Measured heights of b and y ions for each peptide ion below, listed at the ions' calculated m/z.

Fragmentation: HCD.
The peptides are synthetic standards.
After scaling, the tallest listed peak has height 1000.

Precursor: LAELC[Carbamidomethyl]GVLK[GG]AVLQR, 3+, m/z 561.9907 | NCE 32
175.119 160 <y1>
185.128 470 <b2>
303.178 210 <y2>
314.171 290 <b3>
414.756 200 <y6(2+)>
416.262 550 <y3>
427.255 70 <b4>
471.298 200 <y7(2+)>
515.330 400 <y4>
520.832 30 <y8(2+)>
549.343 50 <y9(2+)>
586.367 1000 <y5>
629.358 370 <y10(2+)>
644.307 50 <b6>
685.900 180 <y11(2+)>
743.376 180 <b7>
750.422 150 <y12(2+)>
785.940 170 <y13(2+)>
828.505 490 <y6>
856.460 70 <b8>
941.589 590 <y7>
1040.657 100 <y8>
1097.679 350 <y9>
1257.710 140 <y10>
1370.794 20 <y11>

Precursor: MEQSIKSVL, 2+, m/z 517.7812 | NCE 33
132.102 730 <y1>
231.170 130 <y2>
261.090 1000 <b2>
318.202 20 <y3>
387.740 30 <y7(2+)>
389.149 270 <b3>
402.700 50 <b7(2+)>
446.297 730 <y4>
476.181 180 <b4>
559.381 220 <y5>
589.265 100 <b5>
646.413 480 <y6>
717.360 40 <b6>
774.472 360 <y7>
804.392 400 <b7>
903.515 240 <y8>

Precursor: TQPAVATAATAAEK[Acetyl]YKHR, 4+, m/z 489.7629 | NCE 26
175.119 70 <y1>
230.114 490 <b2>
312.178 80 <y2>
487.264 250 <y7(2+)>
497.272 60 <b5>
522.783 570 <y8(2+)>
568.309 150 <b6>
573.307 1000 <y9(2+)>
576.313 350 <y16(3+)>
608.825 840 <y10(2+)>
644.344 420 <y11(2+)>
669.357 80 <b7>
694.868 190 <y12(2+)>
730.386 60 <y13(2+)>
740.394 60 <b8>
779.920 130 <y14(2+)>
815.439 50 <y15(2+)>

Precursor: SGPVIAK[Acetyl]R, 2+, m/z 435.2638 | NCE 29
145.061 40 <b2>
175.119 90 <y1>
242.114 130 <b3>
341.182 90 <b4>
345.224 60 <y2>
363.237 470 <y6(2+)>
391.748 10 <y7(2+)>
416.262 450 <y3>
454.266 10 <b5>
529.346 1000 <y4>
628.414 370 <y5>
725.467 100 <y6>